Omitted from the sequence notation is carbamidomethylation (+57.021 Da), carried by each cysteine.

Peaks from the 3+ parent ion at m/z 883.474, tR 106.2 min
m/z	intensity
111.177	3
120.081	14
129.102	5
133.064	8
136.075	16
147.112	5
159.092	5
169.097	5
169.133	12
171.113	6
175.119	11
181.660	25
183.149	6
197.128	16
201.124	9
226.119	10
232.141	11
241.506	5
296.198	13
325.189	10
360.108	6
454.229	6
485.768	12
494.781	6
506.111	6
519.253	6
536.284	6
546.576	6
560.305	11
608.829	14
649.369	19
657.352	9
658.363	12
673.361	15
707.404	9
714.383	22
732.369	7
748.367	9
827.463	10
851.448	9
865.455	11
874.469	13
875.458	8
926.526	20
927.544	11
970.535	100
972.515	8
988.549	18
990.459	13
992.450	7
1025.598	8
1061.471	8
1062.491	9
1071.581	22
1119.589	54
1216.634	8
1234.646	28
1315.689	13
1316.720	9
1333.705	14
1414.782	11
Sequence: VLADHLPELMPVVYTPTVGEAIQR
Certainty: 0.99
Also possible: none in contention
PTMs: none | Intensity explained: 58% | Source protein: Putative malate oxidoreductase [NAD] (mez, P9WK25) | Species: Mycobacterium tuberculosis | Precursor neutral mass: 2647.400 Da | Residues whose order the peaks leave open: V1-H5, P7-E8, P16-V18, G19-Q23
Identified fragments: {"y9": 970.535, "b10": 1119.589, "y11": 1234.646, "y10": 1071.581, "b6": 649.369, "b9": 988.549, "imm. Y": 136.075, "internal PV": 197.128, "y6": 673.361, "b11++": 608.829, "y12": 1333.705, "b12": 1315.689, "internal PVV": 296.198, "b12++": 658.363, "y9++": 485.768, "internal PV-CO": 169.133, "b10++": 560.305, "y1": 175.119, "b13": 1414.782, "b6++": 325.189, "internal TV": 201.124, "b11": 1216.634, "b8": 875.458, "b5": 536.284, "b9++": 494.781}

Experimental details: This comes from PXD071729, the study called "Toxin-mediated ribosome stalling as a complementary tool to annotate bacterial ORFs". Species sampled: Mycobacterium tuberculosis H37Rv. Protease used: trypsin. The instrument was Orbitrap Eclipse.